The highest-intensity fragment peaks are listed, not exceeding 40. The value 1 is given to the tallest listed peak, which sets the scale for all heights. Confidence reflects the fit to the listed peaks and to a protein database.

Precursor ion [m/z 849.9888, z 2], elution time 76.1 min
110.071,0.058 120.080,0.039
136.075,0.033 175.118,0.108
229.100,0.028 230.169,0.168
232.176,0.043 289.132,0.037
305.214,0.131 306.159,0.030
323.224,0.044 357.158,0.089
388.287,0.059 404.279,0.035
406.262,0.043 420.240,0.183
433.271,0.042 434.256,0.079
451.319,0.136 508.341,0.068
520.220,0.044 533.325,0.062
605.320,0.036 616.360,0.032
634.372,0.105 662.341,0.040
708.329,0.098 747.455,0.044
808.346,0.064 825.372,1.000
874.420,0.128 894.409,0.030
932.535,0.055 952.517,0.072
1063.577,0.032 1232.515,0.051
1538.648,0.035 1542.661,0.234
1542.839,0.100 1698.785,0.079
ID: [TMTpro]-DLTIGQMQGK[TMTpro]
Confidence: 99%
Modifications: a TMTpro tag on the N-terminus and a TMTpro tag on K10
Calculated monoisotopic mass: 1697.9631 Da
Bonds covered: 8 of 9
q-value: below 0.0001
Protein match: Protein phosphatase methylesterase 1 (Ppme1, Q8BVQ5)
Residues: 329-338
Protein's organism: Mus musculus
Residues the ladder does not order: G5-Q6
Annotation: intact tag = 305.21 | b1 = 420.24 | y1 = 451.32 | y2 = 508.34 | b2 = 533.33 | b3-H2O = 616.36 | b3 = 634.37 | b4 = 747.46 | b6 = 932.54 | y6 = 952.52 | b7 = 1063.58

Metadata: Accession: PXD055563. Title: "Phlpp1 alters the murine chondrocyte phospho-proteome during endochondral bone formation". Sample origin: Mus musculus. Conditions of this sample: material: chondrocytes; extract: total protein (unenriched); fraction: 09. Proteolysis was carried out with trypsin. The spectra were recorded on Orbitrap Fusion Lumos.